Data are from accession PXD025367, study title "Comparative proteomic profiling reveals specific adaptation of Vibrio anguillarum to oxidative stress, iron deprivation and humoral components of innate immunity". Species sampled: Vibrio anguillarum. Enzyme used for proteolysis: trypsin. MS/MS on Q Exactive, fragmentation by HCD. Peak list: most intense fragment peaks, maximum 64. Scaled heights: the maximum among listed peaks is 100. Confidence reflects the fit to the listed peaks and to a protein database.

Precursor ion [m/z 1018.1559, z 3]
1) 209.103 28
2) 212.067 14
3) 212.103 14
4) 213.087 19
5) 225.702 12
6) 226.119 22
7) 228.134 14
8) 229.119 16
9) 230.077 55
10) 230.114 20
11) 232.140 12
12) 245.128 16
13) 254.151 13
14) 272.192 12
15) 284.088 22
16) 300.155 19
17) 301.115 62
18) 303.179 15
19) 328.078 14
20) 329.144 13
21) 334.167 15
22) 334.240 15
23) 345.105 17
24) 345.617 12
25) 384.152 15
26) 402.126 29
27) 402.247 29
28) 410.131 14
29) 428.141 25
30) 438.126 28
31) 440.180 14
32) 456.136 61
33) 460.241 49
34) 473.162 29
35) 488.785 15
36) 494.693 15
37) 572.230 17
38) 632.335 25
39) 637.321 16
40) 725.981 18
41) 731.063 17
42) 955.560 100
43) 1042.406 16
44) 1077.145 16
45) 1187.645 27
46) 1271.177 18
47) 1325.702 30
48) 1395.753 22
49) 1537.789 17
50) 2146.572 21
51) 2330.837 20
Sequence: GDNDAVEAGQTVANWEAHTMPIITEVAGR
Reliability: probable
Mods: none
Formula: C129H202N38O46S
Error: +3.4 ppm
Share of listed intensity explained: 41%
Backbone bonds with an ion: 10 of 28
Source protein: DNA-directed RNA polymerase subunit beta' (rpoC, A0A191W0Z3)
Position in protein: 1006-1034
Fragment matches: y2 232.140 | y3 303.179 | y4 402.247 | y6 632.335 | y9 955.560 | y11 1187.645 | y13 1395.753 | b4 402.126 | b5 473.162 | b6 572.230 | b5-17 456.136 | int VAG 228.134 | int AVE 300.155 | int NDA 301.115 | int DND 345.105